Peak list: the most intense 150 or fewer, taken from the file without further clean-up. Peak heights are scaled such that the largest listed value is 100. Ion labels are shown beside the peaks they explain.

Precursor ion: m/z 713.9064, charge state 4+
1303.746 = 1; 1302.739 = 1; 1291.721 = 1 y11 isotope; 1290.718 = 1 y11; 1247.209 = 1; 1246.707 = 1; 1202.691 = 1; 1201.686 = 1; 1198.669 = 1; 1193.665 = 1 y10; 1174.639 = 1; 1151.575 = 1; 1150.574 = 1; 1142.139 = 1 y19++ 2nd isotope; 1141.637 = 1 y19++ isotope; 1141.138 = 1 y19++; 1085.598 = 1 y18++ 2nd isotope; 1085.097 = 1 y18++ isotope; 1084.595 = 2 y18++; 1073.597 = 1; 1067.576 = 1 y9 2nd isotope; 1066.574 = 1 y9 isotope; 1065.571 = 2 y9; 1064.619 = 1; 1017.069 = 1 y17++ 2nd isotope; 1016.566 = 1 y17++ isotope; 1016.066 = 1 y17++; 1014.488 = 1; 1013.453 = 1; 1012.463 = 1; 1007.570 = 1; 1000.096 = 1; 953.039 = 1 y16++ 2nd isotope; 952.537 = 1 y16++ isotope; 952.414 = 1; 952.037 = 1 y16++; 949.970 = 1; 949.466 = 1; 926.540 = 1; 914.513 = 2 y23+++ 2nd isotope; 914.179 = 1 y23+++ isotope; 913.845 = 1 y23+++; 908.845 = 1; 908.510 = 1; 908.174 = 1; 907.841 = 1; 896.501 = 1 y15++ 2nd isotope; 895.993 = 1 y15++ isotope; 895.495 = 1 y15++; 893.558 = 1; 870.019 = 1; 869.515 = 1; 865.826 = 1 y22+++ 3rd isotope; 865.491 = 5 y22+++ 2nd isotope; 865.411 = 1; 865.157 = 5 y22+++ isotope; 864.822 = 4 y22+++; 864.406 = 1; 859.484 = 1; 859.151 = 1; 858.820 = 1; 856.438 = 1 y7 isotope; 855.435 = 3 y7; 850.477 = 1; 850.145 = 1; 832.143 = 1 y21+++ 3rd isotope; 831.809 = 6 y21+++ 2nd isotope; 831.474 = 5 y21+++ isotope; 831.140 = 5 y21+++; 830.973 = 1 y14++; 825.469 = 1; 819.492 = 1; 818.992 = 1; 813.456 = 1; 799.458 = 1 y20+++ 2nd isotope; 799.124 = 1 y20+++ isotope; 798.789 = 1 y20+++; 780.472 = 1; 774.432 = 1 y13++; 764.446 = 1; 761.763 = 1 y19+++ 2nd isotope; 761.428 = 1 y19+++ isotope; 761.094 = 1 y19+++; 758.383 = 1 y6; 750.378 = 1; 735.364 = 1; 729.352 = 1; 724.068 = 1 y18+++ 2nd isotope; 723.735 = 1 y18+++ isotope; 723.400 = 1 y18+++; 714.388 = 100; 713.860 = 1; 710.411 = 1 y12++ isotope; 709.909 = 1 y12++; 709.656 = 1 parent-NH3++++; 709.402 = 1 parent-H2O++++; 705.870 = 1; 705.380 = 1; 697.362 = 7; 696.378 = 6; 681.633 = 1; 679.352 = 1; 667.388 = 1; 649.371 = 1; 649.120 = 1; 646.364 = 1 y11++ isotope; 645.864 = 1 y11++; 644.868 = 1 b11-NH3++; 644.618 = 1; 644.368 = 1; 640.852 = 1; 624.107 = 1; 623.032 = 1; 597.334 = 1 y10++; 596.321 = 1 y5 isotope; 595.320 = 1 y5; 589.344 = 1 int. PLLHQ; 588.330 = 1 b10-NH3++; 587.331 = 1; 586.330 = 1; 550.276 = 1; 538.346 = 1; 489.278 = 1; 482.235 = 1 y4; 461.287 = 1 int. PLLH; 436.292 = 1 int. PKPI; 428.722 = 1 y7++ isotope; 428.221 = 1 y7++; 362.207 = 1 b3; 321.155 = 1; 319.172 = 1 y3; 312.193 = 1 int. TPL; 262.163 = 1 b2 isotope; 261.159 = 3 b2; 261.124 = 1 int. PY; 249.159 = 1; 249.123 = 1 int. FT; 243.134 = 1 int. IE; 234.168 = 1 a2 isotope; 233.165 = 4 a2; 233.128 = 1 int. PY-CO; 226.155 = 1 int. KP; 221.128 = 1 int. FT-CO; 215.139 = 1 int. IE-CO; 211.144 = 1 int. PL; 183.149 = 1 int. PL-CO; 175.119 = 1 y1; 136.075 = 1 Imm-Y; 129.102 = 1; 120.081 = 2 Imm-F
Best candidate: IFTPLLHQIELEKPKPIPYIYGSR
Probability: 0.99
Modified residues: none
Molecular formula: C137H214N32O34
Explained intensity: 38%
Backbone bonds with an ion: 21 of 23
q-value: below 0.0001
Source protein: Glucose-6-phosphate 1-dehydrogenase (G6PD, P11413)
Species: Homo sapiens
Order taken from the database: P16-I17, G22-S23

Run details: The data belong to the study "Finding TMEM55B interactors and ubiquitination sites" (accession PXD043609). The biological material was derived from Homo sapiens. The sample: strain: U2OS; material: cells; genotype: overexpression of TMEM55B-GFP; extract: GFP immunoprecipitation, gel bands. Proteins were cut into peptides with trypsin. Data were collected with HCD fragmentation on Orbitrap Fusion Lumos.